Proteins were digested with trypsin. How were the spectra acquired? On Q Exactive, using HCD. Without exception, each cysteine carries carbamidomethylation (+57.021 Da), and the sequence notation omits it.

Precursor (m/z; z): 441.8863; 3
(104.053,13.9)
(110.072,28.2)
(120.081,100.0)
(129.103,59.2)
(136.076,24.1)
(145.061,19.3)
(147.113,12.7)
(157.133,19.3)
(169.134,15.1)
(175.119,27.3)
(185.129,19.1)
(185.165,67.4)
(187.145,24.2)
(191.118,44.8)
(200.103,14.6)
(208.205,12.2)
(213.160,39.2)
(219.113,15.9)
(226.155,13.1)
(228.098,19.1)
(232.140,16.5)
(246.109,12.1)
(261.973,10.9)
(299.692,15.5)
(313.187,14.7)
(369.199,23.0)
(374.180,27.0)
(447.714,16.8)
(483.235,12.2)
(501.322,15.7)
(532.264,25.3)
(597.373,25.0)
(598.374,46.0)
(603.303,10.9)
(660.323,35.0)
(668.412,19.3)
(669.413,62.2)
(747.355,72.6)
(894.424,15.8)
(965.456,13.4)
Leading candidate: SGTIAFSGAYHGR
Estimated probability: 0.99
Modifications: none
Monoisotopic mass: 1322.6367 Da
Backbone bonds with an ion: 11 of 12
Residues the ladder does not order: S1-G2
Marked peaks: 110.072 (immonium H) | 120.081 (immonium F) | 136.076 (immonium Y) | 145.061 (b2) | 157.133 (internal IA-CO) | 175.119 (y1) | 185.129 (internal IA) | 191.118 (internal AF-CO) | 219.113 (internal AF) | 228.098 (b3-H2O) | 232.140 (y2) | 246.109 (b3) | 369.199 (y3) | 374.180 (y7^2+) | 447.714 (y8^2+) | 483.235 (y9^2+) | 532.264 (y4) | 603.303 (y5) | 660.323 (y6) | 747.355 (y7) | 894.424 (y8) | 965.456 (y9)